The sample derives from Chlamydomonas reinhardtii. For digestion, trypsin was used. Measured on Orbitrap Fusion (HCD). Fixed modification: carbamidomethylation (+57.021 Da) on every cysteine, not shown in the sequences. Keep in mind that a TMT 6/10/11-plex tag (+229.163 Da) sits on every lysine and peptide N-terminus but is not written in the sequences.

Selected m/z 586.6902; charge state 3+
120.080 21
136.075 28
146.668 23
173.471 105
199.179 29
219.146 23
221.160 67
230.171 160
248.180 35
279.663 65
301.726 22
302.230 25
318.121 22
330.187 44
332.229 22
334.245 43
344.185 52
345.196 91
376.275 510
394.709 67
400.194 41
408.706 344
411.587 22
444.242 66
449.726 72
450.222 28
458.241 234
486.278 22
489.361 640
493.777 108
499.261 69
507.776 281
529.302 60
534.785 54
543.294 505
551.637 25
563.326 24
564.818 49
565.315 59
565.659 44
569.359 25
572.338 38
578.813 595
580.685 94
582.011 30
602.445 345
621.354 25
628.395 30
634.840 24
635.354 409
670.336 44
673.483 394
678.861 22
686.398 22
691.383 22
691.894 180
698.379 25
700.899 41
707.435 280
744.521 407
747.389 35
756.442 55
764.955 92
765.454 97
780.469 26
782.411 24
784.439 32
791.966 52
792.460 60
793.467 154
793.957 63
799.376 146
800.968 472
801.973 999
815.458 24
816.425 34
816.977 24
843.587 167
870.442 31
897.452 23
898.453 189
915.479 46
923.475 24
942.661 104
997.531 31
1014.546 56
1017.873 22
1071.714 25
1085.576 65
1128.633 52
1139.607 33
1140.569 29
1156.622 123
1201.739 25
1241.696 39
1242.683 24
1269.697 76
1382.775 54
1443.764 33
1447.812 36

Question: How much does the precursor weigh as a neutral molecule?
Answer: With 1.00728 as the proton mass, (m/z − 1.00728) × 3 = 1757.049 Da.

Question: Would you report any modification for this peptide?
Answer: Negative.

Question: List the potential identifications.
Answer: DGREEVVAALLK (99%)

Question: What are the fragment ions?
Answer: [(376.275, "y1"), (489.361, "y2"), (602.445, "y3"), (301.726, "y3++"), (673.483, "y4"), (744.521, "y5"), (843.587, "y6"), (942.661, "y7"), (707.435, "y11++"), (345.196, "b1"), (279.663, "b3++"), (344.185, "b4++"), (408.706, "b5++"), (915.479, "b6"), (458.241, "b6++"), (1014.546, "b7"), (507.776, "b7++"), (1085.576, "b8"), (543.294, "b8++"), (1156.622, "b9"), (578.813, "b9++"), (1269.697, "b10"), (635.354, "b10++"), (1382.775, "b11"), (691.894, "b11++"), (670.336, "b4-NH3"), (799.376, "b5-NH3"), (400.194, "b5-NH3++"), (897.452, "b6-H2O"), (898.453, "b6-NH3"), (449.726, "b6-NH3++"), (499.261, "b7-NH3++"), (534.785, "b8-NH3++"), (580.685, "p-H2O+++"), (230.171, "cleaved tag")]

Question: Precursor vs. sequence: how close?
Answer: The m/z should be 586.6890 in theory, so the error is +2.0 ppm.

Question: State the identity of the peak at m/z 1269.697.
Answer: You are looking at b10 at m/z 1269.697, which corresponds to the first 10 residues (DGREEVVAAL), charge 1+.